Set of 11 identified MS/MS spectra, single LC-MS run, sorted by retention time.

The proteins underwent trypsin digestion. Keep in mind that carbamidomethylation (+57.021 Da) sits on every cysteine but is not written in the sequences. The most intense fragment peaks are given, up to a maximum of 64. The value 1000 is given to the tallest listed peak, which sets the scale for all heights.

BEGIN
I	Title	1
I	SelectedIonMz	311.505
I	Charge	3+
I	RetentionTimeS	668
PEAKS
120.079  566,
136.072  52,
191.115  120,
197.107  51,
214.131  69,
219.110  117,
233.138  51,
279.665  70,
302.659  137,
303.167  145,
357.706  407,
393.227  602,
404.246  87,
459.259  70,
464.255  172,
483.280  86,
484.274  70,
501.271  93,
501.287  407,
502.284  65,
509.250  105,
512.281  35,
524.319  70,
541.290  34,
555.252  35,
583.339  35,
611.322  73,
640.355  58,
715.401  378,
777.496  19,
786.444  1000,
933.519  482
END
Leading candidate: FAGRPTQR
Reliability: 85%
Elemental formula: C40H65N15O11
Assignments:
120.079,immonium F
191.115,a2
219.110,b2
357.706,y6^2
393.227,y7^2
501.271,y4
640.355,y5-NH3

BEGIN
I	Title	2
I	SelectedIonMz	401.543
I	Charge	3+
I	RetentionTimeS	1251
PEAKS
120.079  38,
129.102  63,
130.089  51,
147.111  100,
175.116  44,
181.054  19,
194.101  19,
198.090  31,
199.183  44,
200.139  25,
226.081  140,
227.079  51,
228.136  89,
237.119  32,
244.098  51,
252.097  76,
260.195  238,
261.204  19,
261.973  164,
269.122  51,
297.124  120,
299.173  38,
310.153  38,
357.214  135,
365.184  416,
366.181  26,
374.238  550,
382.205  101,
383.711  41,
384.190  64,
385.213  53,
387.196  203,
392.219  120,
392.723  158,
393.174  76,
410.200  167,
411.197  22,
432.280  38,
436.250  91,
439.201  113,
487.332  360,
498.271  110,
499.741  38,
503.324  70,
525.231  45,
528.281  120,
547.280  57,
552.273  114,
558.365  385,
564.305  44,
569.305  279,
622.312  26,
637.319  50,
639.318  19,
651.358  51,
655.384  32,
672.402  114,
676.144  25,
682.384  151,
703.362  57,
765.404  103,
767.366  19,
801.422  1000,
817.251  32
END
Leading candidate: THAEISQAFAK
Reliability: 90%
Elemental formula: C53H83N15O17
Assignments:
120.079,immonium F
129.102,y1-H2O
130.089,y1-NH3
147.111,y1
200.139,y2-H2O
310.153,b3
384.190,b7^2
411.197,b8-NH3^2
436.250,y4
439.201,b4
547.280,y5-NH3
552.273,b5
564.305,y5
639.318,b6
651.358,y6
767.366,b7

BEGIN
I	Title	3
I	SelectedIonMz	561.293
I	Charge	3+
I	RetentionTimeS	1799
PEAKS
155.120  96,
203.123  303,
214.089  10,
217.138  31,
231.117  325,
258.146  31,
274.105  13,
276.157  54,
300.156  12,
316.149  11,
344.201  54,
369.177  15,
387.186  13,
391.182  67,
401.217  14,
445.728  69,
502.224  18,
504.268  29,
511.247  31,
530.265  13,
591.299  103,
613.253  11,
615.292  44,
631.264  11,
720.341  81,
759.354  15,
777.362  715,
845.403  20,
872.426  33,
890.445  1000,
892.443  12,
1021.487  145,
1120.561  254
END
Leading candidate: VEAELHLLTAEEAEK
Reliability: 90%
Elemental formula: C73H120N18O27
Assignments:
258.146,y2-H2O
276.157,y2
300.156,b3
445.728,y8^2
759.354,y7-H2O
777.362,y7
872.426,y8-H2O
890.445,y8
Apparently also in the isolation window: VMIGESIDEK (2+), giving b2 231.117, b3 344.201, y3 391.182, y4 504.268, b5 530.265, y5 591.299, y6 720.341, y9 1021.487

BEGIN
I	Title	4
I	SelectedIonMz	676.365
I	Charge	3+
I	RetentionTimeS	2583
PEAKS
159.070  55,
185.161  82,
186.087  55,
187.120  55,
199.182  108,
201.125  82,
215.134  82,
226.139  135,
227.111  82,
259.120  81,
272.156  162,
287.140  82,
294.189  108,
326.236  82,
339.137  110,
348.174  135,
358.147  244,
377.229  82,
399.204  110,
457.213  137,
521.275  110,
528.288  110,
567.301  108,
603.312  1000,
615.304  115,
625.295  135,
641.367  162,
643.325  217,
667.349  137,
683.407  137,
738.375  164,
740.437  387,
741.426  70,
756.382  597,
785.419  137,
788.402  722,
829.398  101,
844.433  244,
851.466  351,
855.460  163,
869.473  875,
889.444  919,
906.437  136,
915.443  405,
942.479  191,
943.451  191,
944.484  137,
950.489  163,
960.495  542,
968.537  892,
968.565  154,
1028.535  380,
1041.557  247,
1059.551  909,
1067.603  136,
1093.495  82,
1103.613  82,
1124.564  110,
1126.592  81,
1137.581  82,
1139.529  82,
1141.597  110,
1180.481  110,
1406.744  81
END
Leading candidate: EVNKGDILVVATGQPEMVK
Reliability: 99%
Elemental formula: C88H151N23O29S
Assignments:
186.087,GQ internal
201.125,a2
377.229,y3
457.213,PEMV internal
521.275,y10-H2O^2
528.288,b5
603.312,y5
625.295,b6-H2O
738.375,b7-H2O
756.382,b7
788.402,y7
851.466,b8-H2O
869.473,b8
889.444,y8
942.479,y9-H2O
943.451,y9-NH3
960.495,y9
968.537,b9
1041.557,y10-H2O
1059.551,y10
1067.603,b10
1141.597,y11-NH3
1406.744,b14-H2O

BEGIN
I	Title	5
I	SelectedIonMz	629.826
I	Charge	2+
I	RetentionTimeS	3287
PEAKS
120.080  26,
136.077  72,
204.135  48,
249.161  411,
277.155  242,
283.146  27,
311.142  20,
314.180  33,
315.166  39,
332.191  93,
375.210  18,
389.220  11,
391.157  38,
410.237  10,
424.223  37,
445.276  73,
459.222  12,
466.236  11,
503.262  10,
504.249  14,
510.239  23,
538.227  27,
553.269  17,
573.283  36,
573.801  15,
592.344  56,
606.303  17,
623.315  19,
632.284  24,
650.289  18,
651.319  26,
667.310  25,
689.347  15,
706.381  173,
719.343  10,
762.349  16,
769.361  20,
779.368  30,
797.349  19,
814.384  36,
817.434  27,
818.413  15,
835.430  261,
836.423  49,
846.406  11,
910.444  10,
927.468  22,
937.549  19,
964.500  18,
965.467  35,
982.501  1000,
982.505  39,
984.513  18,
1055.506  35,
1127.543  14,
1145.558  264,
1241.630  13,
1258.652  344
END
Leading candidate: IYFENFLQGK
Reliability: 99%
Elemental formula: C61H87N13O16
Assignments:
120.080,immonium F
136.077,immonium Y
204.135,y2
249.161,a2
277.155,b2
314.180,y3-H2O
315.166,y3-NH3
332.191,y3
389.220,FLQ internal
424.223,b3
445.276,y4
503.262,NFLQ internal
504.249,ENFL internal
538.227,FENF internal
553.269,b4
573.283,y9^2
592.344,y5
650.289,b5-NH3
667.310,b5
706.381,y6
797.349,b6-NH3
814.384,b6
817.434,y7-H2O
818.413,y7-NH3
835.430,y7
910.444,b7-NH3
927.468,b7
964.500,y8-H2O
965.467,y8-NH3
982.501,y8
1055.506,b8
1127.543,y9-H2O
1145.558,y9
1258.652,parent

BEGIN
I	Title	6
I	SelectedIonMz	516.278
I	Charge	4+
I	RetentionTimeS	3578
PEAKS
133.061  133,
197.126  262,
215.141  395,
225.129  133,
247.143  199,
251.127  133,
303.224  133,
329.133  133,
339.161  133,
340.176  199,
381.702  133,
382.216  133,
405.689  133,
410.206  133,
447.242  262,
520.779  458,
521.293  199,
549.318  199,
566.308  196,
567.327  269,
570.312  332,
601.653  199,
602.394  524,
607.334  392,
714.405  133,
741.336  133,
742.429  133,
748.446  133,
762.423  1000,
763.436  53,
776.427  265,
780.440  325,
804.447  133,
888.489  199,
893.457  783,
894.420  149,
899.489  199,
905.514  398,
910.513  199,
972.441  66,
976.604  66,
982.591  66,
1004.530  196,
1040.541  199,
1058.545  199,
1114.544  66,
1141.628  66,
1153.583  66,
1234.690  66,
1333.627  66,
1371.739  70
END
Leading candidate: ELNARPLEVFMCSVLKR
Reliability: 90%
Elemental formula: C90H152N26O25S2
Assignments:
215.141,a2
225.129,b2-H2O
339.161,b3-H2O
410.206,b4-H2O
447.242,y7^2
520.779,y8^2
566.308,b5-H2O
570.312,y9^2
602.394,y5
607.334,y15^3
762.423,y6
776.427,b7-H2O
893.457,y7
1040.541,y8

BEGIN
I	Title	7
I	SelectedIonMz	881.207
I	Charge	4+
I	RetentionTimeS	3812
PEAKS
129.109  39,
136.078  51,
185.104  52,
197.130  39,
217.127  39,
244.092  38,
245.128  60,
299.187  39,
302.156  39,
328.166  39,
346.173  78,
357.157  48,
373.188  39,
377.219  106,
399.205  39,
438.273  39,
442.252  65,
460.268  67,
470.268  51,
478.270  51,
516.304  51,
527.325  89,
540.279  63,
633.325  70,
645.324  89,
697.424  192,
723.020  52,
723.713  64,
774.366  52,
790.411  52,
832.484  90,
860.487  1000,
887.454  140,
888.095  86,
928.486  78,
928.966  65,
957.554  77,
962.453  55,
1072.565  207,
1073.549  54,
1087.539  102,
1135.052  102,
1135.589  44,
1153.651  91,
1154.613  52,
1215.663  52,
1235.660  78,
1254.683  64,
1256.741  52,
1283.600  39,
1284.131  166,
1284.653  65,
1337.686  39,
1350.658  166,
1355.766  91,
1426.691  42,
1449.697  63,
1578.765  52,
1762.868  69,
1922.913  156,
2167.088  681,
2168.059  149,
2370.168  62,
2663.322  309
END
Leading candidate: KVDIAGIYPPVTTPFTATAEVDYGKLEENLNR
Reliability: 90%
Elemental formula: C159H249N39O51
Assignments:
136.078,immonium Y
244.092,EN internal
245.128,PF internal
328.166,TPF-H2O internal
346.173,TPF internal
438.273,b4-H2O
470.268,b9-H2O^2
527.325,b5
645.324,y5
697.424,b7
723.020,y19^3
774.366,y6
832.484,a8
860.487,b8
887.454,y7
888.095,y24^3
928.486,b18-NH3^2
957.554,b9
1072.565,y9
1135.589,b22-NH3^2
1153.651,b11
1235.660,y10
1254.683,b12
1350.658,y11
1355.766,b13
1578.765,y13
1922.913,y17
2167.088,y19

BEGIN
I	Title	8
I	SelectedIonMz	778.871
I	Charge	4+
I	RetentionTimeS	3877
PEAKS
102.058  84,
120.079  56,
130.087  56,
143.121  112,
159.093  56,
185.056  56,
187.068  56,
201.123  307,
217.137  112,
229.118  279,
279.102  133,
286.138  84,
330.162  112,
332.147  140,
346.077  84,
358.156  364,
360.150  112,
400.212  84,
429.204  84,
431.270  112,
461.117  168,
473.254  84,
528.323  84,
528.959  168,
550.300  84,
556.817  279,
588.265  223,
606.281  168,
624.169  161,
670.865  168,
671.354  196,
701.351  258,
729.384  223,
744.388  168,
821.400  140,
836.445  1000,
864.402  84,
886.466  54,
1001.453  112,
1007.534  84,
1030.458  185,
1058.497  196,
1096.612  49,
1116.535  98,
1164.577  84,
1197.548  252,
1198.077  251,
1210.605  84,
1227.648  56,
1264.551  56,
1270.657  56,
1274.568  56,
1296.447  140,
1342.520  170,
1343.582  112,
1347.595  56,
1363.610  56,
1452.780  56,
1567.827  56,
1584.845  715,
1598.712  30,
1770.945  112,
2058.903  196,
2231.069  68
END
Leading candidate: DLEFTIYDDDDVSPFLDGLEERPQRK
Reliability: 99%
Elemental formula: C137H206N34O49
Assignments:
120.079,immonium F
130.087,y1-NH3
201.123,a2
229.118,b2
286.138,LDG internal
330.162,a3
358.156,b3
431.270,y3
461.117,DDDD internal
528.323,y4
528.959,y13^3
556.817,y9^2
588.265,b5-H2O
606.281,b5
670.865,y11^2
701.351,b6-H2O
744.388,y12^2
836.445,y14^2
864.402,b7-H2O
1197.548,y20^2
1210.605,y10-NH3
1227.648,y10
1342.520,b11
1567.827,y13-NH3
1584.845,y13
1770.945,y15
2231.069,y19

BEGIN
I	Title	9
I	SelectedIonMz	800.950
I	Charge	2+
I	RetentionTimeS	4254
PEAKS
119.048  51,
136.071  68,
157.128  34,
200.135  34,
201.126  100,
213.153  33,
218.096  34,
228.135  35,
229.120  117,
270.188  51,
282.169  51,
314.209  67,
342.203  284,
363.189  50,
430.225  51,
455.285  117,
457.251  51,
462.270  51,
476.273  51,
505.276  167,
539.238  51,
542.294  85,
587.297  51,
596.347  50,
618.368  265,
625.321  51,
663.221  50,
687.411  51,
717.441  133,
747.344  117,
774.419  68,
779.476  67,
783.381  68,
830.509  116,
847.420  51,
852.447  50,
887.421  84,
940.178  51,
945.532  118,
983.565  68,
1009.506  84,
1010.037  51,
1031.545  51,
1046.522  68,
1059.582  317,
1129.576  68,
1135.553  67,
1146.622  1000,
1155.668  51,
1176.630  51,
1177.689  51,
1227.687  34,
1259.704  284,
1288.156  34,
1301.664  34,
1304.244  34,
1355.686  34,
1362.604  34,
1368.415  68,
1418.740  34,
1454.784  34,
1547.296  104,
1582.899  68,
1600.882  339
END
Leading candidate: LDILSNDLVINMLK
Reliability: 99%
Elemental formula: C71H125N17O22S
Assignments:
201.126,a2
228.135,IN internal
229.120,b2
314.209,a3
342.203,b3
455.285,b4
505.276,y4
618.368,y5
717.441,y6
830.509,y7
945.532,y8
1059.582,y9
1129.576,y10-NH3
1146.622,y10
1259.704,y11
1454.784,b13

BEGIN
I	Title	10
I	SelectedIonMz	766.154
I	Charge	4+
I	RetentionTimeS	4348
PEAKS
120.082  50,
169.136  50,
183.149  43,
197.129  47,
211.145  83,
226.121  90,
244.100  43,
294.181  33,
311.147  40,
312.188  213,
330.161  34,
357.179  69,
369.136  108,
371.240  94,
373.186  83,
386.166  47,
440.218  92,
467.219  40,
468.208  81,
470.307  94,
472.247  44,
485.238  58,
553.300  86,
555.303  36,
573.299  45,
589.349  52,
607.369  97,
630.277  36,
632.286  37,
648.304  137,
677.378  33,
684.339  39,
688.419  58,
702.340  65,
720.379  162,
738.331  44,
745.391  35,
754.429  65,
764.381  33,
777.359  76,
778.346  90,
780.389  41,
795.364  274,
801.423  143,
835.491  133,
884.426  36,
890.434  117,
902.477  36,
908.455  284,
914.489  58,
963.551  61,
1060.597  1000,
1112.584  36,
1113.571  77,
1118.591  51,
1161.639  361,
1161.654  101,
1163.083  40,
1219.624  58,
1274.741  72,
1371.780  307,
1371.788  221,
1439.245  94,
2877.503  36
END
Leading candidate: IAPVDQIVTLMLDHMTNTSNIFHVPVR
Reliability: 90%
Elemental formula: C136H221N37O39S2
Assignments:
120.082,immonium F
371.240,y3
470.307,y4
607.369,y5
720.379,b7-NH3
754.429,y6
884.426,y15^2
1113.571,y19^2
1163.083,y20^2
1219.624,y21^2
1439.245,y25^2
2877.503,y25

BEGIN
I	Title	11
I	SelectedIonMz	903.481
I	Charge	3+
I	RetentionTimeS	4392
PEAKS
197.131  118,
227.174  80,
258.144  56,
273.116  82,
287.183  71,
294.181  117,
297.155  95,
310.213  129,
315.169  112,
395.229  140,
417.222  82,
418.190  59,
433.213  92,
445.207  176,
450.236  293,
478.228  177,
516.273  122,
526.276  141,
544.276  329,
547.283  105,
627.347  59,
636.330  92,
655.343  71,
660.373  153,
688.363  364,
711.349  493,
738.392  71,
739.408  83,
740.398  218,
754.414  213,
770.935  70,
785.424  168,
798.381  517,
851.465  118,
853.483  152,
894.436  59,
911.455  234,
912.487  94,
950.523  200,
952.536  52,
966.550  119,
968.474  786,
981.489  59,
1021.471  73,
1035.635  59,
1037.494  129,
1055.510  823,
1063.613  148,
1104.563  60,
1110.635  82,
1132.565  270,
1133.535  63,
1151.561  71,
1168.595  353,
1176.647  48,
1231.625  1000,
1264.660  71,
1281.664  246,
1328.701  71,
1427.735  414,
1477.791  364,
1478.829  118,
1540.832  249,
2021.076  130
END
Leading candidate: YSGGLPLPPSYVPVILSGLSGQMTFK
Reliability: 99%
Elemental formula: C127H198N28O35S
Assignments:
227.174,IL internal
258.144,LSG internal
294.181,y2
310.213,PVI internal
395.229,y3
445.207,PPSY internal
450.236,a5
478.228,b5
526.276,y4
544.276,PPSYV internal
636.330,y5-H2O
655.343,PLPPSY internal
660.373,a7
688.363,b7
711.349,y6
739.408,y14^2
785.424,b8
798.381,y7
894.436,y8-NH3
911.455,y8
968.474,y9
1037.494,y10-H2O
1055.510,y10
1104.563,a11
1132.565,b11
1151.561,y11-NH3
1168.595,y11
1231.625,b12
1264.660,y12-NH3
1281.664,y12
1328.701,b13
1427.735,b14
1477.791,y14
1540.832,b15
2021.076,y19